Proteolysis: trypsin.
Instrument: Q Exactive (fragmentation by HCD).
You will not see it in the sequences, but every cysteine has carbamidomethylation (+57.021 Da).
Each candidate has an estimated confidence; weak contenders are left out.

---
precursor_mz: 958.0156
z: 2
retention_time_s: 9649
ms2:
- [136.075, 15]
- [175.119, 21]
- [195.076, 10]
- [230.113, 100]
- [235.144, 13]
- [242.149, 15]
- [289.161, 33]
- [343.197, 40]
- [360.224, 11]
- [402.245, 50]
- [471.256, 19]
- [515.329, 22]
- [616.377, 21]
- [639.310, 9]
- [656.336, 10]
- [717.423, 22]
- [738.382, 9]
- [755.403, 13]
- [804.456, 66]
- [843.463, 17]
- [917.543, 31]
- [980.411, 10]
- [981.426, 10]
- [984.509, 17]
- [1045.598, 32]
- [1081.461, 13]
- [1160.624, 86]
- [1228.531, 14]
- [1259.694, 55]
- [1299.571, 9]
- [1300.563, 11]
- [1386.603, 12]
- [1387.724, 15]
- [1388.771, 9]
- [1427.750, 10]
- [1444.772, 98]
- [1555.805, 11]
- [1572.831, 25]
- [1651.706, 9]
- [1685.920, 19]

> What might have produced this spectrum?
TQLQGQVDQLSTTIINR
ID confidence: 99%
Alternative assignments: none close

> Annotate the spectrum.
175.119 → y1
289.161 → y2
402.245 → y3
515.329 → y4
616.377 → y5
717.423 → y6
804.456 → y7
917.543 → y8
1045.598 → y9
1160.624 → y10
1259.694 → y11
1444.772 → y13
1572.831 → y14
1685.920 → y15
843.463 → y15(2+)
230.113 → b2
343.197 → b3
471.256 → b4
656.336 → b6
755.403 → b7
1427.750 → y13-NH3
1555.805 → y14-NH3
639.310 → b6-NH3
738.382 → b7-NH3
242.149 → int. QL

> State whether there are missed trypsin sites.
Count: 0.